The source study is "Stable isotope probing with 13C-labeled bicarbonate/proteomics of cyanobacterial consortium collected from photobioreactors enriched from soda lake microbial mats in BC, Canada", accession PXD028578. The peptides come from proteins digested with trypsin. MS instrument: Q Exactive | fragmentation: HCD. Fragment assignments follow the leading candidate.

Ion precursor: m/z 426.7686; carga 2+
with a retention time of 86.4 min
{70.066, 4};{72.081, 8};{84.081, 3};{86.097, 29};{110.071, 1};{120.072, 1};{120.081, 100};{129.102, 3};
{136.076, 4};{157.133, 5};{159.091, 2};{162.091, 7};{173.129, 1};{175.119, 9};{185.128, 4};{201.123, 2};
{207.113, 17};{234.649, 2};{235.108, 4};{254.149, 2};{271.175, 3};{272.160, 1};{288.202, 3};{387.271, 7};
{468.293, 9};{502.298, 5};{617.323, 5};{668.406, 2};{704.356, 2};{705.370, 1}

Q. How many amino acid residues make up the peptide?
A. It contains 8 residues.

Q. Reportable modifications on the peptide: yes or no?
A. None to report.

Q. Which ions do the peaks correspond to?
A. 175.119: y1, 468.293: y4, 234.649: y4++, 668.406: y6, 185.128: b2, 272.160: b3, 254.149: b3-H2O, 157.133: a2, 70.066: imm P, 72.081: imm V, 86.097: imm L/I

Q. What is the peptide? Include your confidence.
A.
1) IASLPPVR, 90%
Likely co-fragmented peptide: FSDDVLR [z=2] - 235.108: b2, 288.202: y2, 387.271: y3, 502.298: y4, 617.323: y5, 704.356: y6